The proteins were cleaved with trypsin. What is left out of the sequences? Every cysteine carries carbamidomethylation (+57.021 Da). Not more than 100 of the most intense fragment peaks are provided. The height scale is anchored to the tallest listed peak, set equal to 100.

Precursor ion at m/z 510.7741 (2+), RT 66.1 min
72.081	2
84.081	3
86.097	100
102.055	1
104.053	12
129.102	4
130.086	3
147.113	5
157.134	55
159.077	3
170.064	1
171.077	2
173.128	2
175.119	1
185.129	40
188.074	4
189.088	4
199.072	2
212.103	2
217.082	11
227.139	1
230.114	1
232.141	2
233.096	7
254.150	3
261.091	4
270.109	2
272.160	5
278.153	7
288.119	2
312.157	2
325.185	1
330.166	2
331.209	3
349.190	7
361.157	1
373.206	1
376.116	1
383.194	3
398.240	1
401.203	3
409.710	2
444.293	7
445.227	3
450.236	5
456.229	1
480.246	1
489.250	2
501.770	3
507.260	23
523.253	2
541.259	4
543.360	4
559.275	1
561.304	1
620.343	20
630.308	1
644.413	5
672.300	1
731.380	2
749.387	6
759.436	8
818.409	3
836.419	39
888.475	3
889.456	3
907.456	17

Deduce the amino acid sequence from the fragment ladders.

Precursor m/z 510.7741 at 2+ works out to 1019.534 Da neutral mass.

Beginning at water plus a proton (19.018), read the y ions from the C-terminus:
y1 147.113: +128.095 = K
y2 278.153: +131.040 = M
y3 349.190: +71.037 = A
y4 450.236: +101.046 = T
y5 507.260: +57.024 = G
y6 620.343: +113.083 = L/I
y7 749.387: +129.044 = E
y8 836.419: +87.032 = S
y9 907.456: +71.037 = A
From the final y ion to the whole peptide (MH+): 113.08 = L/I

b-ion ladder, read starting at the N-terminus, from a single proton (1.007):
b2 185.129: +184.122 = a gap that fits A + L/I (order open)
b3 272.160: +87.031 = S
b4 401.203: +129.043 = E

The matched sequence, LASELGTAMK, has a theoretical mass of 1019.532 Da. Caveat: nothing in these steps tells L from I.

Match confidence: 99%
Fragment assignments: imm. K-NH3 84.081, imm. L/I 86.097, imm. E 102.055, imm. M 104.053, y1-H2O 129.102, y1-NH3 130.086, y1 147.113, a2 157.134, int(AS) 159.077, b2 185.129, int(SE-CO) 189.088, int(SE-H2O) 199.072, int(GTA-H2O) 212.103, int(SE) 217.082, int(GTA) 230.114, b3-H2O 254.150, int(ASE-H2O) 270.109, b3 272.160, y2 278.153, int(ASE) 288.119, int(SEL-H2O) 312.157, int(SEL) 330.166, y3 349.190, a4 373.206, b4-H2O 383.194, b4 401.203, y8-H2O++ 409.710, y9-H2O++ 445.227, y4 450.236, y5-H2O 489.250, precursor-H2O++ 501.770, y5 507.260, y6 620.343, y7-H2O 731.380, y7 749.387, y8-H2O 818.409, y8 836.419, y9 907.456